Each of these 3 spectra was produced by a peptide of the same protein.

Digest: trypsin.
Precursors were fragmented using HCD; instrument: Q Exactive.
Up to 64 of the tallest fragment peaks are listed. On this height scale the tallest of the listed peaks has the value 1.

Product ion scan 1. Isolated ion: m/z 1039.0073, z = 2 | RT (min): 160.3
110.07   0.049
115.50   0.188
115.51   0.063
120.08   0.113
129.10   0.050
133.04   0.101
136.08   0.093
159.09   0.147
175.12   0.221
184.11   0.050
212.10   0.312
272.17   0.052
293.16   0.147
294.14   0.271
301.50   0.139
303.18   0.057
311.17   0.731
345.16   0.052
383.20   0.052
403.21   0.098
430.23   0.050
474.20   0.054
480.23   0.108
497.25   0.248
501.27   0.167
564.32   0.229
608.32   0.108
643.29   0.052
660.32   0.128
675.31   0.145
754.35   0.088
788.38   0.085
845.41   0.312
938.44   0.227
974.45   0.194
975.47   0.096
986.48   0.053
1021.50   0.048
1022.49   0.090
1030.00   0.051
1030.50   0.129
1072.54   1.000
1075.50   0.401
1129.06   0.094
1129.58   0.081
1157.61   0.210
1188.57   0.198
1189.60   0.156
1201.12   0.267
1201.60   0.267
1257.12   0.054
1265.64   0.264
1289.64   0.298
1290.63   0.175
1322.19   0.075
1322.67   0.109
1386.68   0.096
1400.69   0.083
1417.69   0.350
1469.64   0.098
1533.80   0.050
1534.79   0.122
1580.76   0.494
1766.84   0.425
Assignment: NPVWYQTLTQ[Deamidated]GLNEEQR
ID confidence: 99%
Other candidates: -
Fragment matches:
110.07   0.049 <none>
115.50   0.188 <none>
115.51   0.063 <none>
120.08   0.113 <none>
129.10   0.050 <none>
133.04   0.101 <none>
136.08   0.093 <Imm-Y>
159.09   0.147 <Imm-W>
175.12   0.221 <y(1)>
184.11   0.050 <a(2)>
212.10   0.312 <b(2)>
272.17   0.052 <none>
293.16   0.147 <b(3)-H2O>
294.14   0.271 <b(3)-NH3>
301.50   0.139 <none>
303.18   0.057 <y(2)>
311.17   0.731 <b(3)>
345.16   0.052 <none>
383.20   0.052 <none>
403.21   0.098 <none>
430.23   0.050 <none>
474.20   0.054 <none>
480.23   0.108 <b(4)-NH3>
497.25   0.248 <b(4)>
501.27   0.167 <none>
564.32   0.229 <none>
608.32   0.108 <none>
643.29   0.052 <b(5)-NH3>
660.32   0.128 <b(5)>
675.31   0.145 <y(5)>
754.35   0.088 <none>
788.38   0.085 <b(6)>
845.41   0.312 <y(7)>
938.44   0.227 <none>
974.45   0.194 <y(8)>
975.47   0.096 <none>
986.48   0.053 <none>
1021.50   0.048 <none>
1022.49   0.090 <none>
1030.00   0.051 <p-H2O(2+)>
1030.50   0.129 <p-NH3(2+)>
1072.54   1.000 <none>
1075.50   0.401 <y(9)>
1129.06   0.094 <none>
1129.58   0.081 <none>
1157.61   0.210 <none>
1188.57   0.198 <y(10)>
1189.60   0.156 <none>
1201.12   0.267 <none>
1201.60   0.267 <none>
1257.12   0.054 <none>
1265.64   0.264 <none>
1289.64   0.298 <none>
1290.63   0.175 <none>
1322.19   0.075 <none>
1322.67   0.109 <none>
1386.68   0.096 <none>
1400.69   0.083 <y(12)-NH3>
1417.69   0.350 <y(12)>
1469.64   0.098 <none>
1533.80   0.050 <none>
1534.79   0.122 <none>
1580.76   0.494 <y(13)>
1766.84   0.425 <y(14)>

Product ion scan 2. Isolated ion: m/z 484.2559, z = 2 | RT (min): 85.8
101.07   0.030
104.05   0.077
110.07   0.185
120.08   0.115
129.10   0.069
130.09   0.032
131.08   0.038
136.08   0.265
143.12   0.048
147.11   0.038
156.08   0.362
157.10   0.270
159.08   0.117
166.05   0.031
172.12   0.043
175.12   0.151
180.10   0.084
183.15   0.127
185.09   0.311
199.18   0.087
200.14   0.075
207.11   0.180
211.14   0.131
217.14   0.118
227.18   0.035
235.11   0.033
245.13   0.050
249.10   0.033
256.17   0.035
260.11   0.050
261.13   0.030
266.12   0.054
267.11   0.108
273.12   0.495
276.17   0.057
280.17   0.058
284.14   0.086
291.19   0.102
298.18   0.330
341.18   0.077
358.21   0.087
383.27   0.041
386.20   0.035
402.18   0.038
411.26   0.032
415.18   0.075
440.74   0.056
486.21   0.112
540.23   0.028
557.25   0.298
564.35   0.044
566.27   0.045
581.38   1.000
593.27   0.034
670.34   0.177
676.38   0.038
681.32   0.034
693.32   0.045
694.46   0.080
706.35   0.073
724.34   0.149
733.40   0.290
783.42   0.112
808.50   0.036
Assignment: SPLIAAMQH
ID confidence: 99%
Other candidates: -
Fragment matches:
101.07   0.030 <Imm-Q>
104.05   0.077 <Imm-M>
110.07   0.185 <Imm-H>
120.08   0.115 <none>
129.10   0.069 <none>
130.09   0.032 <none>
131.08   0.038 <none>
136.08   0.265 <none>
143.12   0.048 <none>
147.11   0.038 <none>
156.08   0.362 <y(1)>
157.10   0.270 <a(2)>
159.08   0.117 <none>
166.05   0.031 <none>
172.12   0.043 <none>
175.12   0.151 <none>
180.10   0.084 <none>
183.15   0.127 <none>
185.09   0.311 <b(2)>
199.18   0.087 <none>
200.14   0.075 <none>
207.11   0.180 <none>
211.14   0.131 <none>
217.14   0.118 <none>
227.18   0.035 <none>
235.11   0.033 <none>
245.13   0.050 <none>
249.10   0.033 <none>
256.17   0.035 <int IAA>
260.11   0.050 <none>
261.13   0.030 <none>
266.12   0.054 <y(2)-H2O>
267.11   0.108 <y(2)-NH3>
273.12   0.495 <none>
276.17   0.057 <none>
280.17   0.058 <b(3)-H2O>
284.14   0.086 <y(2)>
291.19   0.102 <none>
298.18   0.330 <b(3)>
341.18   0.077 <none>
358.21   0.087 <none>
383.27   0.041 <a(4)>
386.20   0.035 <none>
402.18   0.038 <int AAMQ>
411.26   0.032 <b(4)>
415.18   0.075 <y(3)>
440.74   0.056 <y(8)(2+)>
486.21   0.112 <y(4)>
540.23   0.028 <y(5)-NH3>
557.25   0.298 <y(5)>
564.35   0.044 <none>
566.27   0.045 <none>
581.38   1.000 <none>
593.27   0.034 <none>
670.34   0.177 <y(6)>
676.38   0.038 <none>
681.32   0.034 <none>
693.32   0.045 <none>
694.46   0.080 <none>
706.35   0.073 <none>
724.34   0.149 <none>
733.40   0.290 <none>
783.42   0.112 <y(7)>
808.50   0.036 <none>

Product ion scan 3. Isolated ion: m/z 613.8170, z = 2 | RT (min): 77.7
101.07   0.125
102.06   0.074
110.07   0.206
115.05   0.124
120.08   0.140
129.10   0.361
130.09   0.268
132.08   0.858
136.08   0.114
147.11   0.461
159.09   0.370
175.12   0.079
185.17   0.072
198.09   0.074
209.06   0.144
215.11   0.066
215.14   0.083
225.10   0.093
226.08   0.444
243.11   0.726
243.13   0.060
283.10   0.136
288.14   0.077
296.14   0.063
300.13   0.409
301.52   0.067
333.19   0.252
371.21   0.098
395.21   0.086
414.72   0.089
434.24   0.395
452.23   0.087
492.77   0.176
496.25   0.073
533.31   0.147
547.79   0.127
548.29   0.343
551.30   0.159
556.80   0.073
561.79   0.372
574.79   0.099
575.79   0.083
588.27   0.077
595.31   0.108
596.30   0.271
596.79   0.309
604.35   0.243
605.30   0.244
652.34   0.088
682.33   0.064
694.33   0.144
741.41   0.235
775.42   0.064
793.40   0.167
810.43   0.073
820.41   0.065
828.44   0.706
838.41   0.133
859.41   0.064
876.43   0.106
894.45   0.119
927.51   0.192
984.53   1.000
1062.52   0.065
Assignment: NQGVSHAVTWK
ID confidence: 99%
Other candidates: -
Fragment matches:
101.07   0.125 <Imm-Q>
102.06   0.074 <none>
110.07   0.206 <Imm-H>
115.05   0.124 <none>
120.08   0.140 <none>
129.10   0.361 <y(1)-H2O>
130.09   0.268 <y(1)-NH3>
132.08   0.858 <none>
136.08   0.114 <none>
147.11   0.461 <y(1)>
159.09   0.370 <Imm-W>
175.12   0.079 <none>
185.17   0.072 <none>
198.09   0.074 <none>
209.06   0.144 <none>
215.11   0.066 <a(2)>
215.14   0.083 <none>
225.10   0.093 <b(2)-H2O>
226.08   0.444 <b(2)-NH3>
243.11   0.726 <b(2)>
243.13   0.060 <none>
283.10   0.136 <b(3)-NH3>
288.14   0.077 <int TW>
296.14   0.063 <int SHA>
300.13   0.409 <b(3)>
301.52   0.067 <none>
333.19   0.252 <y(2)>
371.21   0.098 <y(6)(2+)>
395.21   0.086 <int VSHA>
414.72   0.089 <y(7)(2+)>
434.24   0.395 <y(3)>
452.23   0.087 <none>
492.77   0.176 <y(9)(2+)>
496.25   0.073 <none>
533.31   0.147 <y(4)>
547.79   0.127 <y(10)-H2O(2+)>
548.29   0.343 <y(10)-NH3(2+)>
551.30   0.159 <none>
556.80   0.073 <y(10)(2+)>
561.79   0.372 <none>
574.79   0.099 <none>
575.79   0.083 <none>
588.27   0.077 <none>
595.31   0.108 <none>
596.30   0.271 <none>
596.79   0.309 <none>
604.35   0.243 <y(5)>
605.30   0.244 <p-NH3(2+)>
652.34   0.088 <none>
682.33   0.064 <none>
694.33   0.144 <b(7)>
741.41   0.235 <y(6)>
775.42   0.064 <none>
793.40   0.167 <b(8)>
810.43   0.073 <y(7)-H2O>
820.41   0.065 <none>
828.44   0.706 <y(7)>
838.41   0.133 <none>
859.41   0.064 <none>
876.43   0.106 <b(9)-H2O>
894.45   0.119 <b(9)>
927.51   0.192 <y(8)>
984.53   1.000 <y(9)>
1062.52   0.065 <b(10)-H2O>

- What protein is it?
  Importin 7 (IPO7, A0A8V0ZGU8, Gallus gallus).

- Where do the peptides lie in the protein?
  SPLIAAMQH (168-176), NQGVSHAVTWK (330-340), NPVWYQTLTQGLNEEQR (973-989).

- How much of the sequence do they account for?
  The covered part amounts to 37 of 1041 residues (4%).